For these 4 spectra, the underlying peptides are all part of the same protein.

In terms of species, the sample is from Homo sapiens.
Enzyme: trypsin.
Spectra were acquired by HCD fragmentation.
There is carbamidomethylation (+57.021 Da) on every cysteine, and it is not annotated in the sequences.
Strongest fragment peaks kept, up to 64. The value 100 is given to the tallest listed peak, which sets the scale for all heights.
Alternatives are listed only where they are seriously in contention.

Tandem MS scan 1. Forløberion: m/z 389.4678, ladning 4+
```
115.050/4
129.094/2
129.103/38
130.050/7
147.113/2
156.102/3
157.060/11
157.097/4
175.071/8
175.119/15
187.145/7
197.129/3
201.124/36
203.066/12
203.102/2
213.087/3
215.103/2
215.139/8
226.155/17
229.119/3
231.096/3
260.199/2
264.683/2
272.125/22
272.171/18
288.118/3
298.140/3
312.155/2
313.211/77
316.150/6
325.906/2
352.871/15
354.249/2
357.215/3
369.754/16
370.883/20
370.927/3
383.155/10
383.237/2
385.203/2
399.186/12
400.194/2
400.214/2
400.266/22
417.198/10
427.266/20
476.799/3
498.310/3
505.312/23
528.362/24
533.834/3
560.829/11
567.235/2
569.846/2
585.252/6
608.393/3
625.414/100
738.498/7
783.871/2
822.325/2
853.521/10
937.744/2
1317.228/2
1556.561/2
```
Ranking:
  SDITEGVDIPKKPR | very high
Peak identities:
mz,ion
625.414,y5
313.211,y5^2
129.103,internal GV-CO
201.124,internal DI-CO
528.362,y4
505.312,y9^2
400.266,y3
272.125,internal GVD
427.266,y7^2
272.171,y2
226.155,internal PK
369.754,y6^2
175.119,y1
203.066,b2
399.186,b4-H2O
560.829,y10-H2O^2
853.521,y7
417.198,b4
175.071,a2
215.139,internal IT
738.498,y6
187.145,internal IT-CO
316.150,b3
585.252,b6-H2O
157.097,internal GV
288.118,internal TEG
197.129,internal IT-H2O
231.096,internal TE
229.119,internal DI
476.799,y8^2
608.393,y5-NH3
213.087,internal TE-H2O
298.140,b3-H2O
264.683,y4^2
203.102,internal TE-CO
354.249,internal PKK
215.103,internal VD
383.237,y3-NH3

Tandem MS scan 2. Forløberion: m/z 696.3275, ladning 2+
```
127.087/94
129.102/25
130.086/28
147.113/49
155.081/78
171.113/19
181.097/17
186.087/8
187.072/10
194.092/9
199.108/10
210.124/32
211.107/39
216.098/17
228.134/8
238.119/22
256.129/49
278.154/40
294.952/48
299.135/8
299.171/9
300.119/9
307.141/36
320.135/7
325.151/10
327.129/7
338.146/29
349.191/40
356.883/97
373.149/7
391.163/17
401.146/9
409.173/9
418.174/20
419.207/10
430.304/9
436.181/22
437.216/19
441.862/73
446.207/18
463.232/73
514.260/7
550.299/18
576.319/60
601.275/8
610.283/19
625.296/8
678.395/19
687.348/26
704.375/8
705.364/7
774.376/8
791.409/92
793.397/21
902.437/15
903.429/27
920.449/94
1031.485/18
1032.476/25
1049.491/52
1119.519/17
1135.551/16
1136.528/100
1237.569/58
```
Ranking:
  GPTSQ[Deamidated]ESQLNAMK | very high
Peak identities:
mz,ion
1136.528,y10
920.449,y8
127.087,a2
791.409,y7
155.081,b2
463.232,y4
576.319,y5
1237.569,y11
1049.491,y9
256.129,b3
147.113,y1
278.154,y2
349.191,y3
130.086,y1-NH3
903.429,y8-NH3
687.348,y6-NH3
129.102,y1-H2O
1032.476,y9-NH3
238.119,b3-H2O
610.283,y11-H2O^2
171.113,internal PT-CO
1031.485,y9-H2O
446.207,y4-NH3
216.098,internal SQ
181.097,internal PT-H2O
902.437,y8-H2O
199.108,internal PT
325.151,b4-H2O
299.171,internal LNA
704.375,y6
186.087,internal NA
774.376,y7-NH3
228.134,a3

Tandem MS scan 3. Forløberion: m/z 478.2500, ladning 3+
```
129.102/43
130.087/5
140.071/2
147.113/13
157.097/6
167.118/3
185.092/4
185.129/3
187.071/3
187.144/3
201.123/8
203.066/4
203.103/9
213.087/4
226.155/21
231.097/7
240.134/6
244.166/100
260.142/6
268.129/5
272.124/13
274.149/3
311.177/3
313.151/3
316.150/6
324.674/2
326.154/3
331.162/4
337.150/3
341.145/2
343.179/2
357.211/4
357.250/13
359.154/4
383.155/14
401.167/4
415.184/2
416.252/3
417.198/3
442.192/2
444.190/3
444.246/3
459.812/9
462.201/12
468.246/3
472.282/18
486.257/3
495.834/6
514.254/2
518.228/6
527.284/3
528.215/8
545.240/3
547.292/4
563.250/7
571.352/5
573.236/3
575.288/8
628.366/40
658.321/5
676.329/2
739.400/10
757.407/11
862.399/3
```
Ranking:
  MKSDITEGVDIPK | very high
Peak identities:
mz,ion
244.166,y2
129.102,y1-H2O
628.366,y6
226.155,y2-H2O
472.282,y4
357.250,y3
272.124,internal GVD
147.113,y1
462.201,b4
757.407,y7
739.400,y7-H2O
203.103,internal TE-CO
575.288,b5
231.097,internal TE
157.097,internal GV
260.142,b2
316.150,internal SDI
571.352,y5
130.087,y1-NH3
658.321,b6-H2O
203.066,internal SD
331.162,internal KSD
547.292,a5
401.167,internal EGVD
213.087,internal TE-H2O
444.246,internal KSDI
862.399,b8
417.198,internal SDIT
313.151,internal KSD-H2O
187.071,internal EG
444.190,b4-H2O
676.329,b6

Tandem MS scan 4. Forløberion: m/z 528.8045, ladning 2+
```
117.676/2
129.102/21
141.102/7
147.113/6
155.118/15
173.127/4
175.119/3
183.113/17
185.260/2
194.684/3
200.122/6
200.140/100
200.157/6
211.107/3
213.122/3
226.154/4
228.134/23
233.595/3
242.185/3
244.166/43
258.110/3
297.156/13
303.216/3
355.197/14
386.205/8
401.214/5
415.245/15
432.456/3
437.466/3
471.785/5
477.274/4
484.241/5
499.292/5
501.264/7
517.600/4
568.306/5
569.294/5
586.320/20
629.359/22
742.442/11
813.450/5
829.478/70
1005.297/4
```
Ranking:
  NISIKQEPK | very high
Peak identities:
mz,ion
200.140,a2
829.478,y7
244.166,y2
228.134,b2
629.359,y5
129.102,y1-H2O
415.245,y7^2
355.197,y3-H2O
297.156,b3-H2O
742.442,y6
386.205,internal KQE
501.264,y4
147.113,y1
471.785,y8^2
813.450,b7
484.241,y4-NH3
226.154,y2-H2O
211.107,b2-NH3
258.110,internal QE
242.185,internal IK

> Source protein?
Integrator complex subunit 12 (INTS12, Q96CB8).

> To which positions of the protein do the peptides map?
NISIKQEPK (64-72), MKSDITEGVDIPK (104-116), SDITEGVDIPKKPR (106-119), GPTSQESQLNAMK (434-446).

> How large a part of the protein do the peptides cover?
38 out of 462 residues (8%).